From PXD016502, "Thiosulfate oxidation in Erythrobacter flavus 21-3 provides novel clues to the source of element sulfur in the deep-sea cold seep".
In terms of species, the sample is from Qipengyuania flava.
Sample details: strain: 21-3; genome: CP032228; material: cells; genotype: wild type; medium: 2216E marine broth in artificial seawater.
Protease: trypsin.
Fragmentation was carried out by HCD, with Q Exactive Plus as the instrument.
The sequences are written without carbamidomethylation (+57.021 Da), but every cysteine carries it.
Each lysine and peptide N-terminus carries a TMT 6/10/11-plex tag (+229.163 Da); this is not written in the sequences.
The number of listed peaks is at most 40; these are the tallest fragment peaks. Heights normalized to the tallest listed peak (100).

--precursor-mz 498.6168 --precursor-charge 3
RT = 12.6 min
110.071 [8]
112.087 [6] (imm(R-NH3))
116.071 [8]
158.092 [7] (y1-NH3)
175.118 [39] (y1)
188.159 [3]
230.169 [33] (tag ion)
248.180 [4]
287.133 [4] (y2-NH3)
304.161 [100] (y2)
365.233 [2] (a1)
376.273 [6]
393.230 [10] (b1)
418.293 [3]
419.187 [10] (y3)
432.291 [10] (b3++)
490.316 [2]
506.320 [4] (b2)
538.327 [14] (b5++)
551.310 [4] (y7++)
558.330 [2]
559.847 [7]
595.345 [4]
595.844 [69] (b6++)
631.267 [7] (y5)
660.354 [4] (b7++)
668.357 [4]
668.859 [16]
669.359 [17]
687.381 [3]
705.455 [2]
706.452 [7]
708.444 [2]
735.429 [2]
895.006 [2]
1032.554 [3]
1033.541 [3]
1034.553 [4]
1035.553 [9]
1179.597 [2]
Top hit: YLKPDDER [very high, 99%]
PTMs: only the fixed ones
Chemical formula: C61[13C]8H110N14[15N]2O20
Share of listed intensity explained: 72%
Bond coverage: 6 of 7
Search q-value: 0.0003
Residues the ladder does not order: P4-D5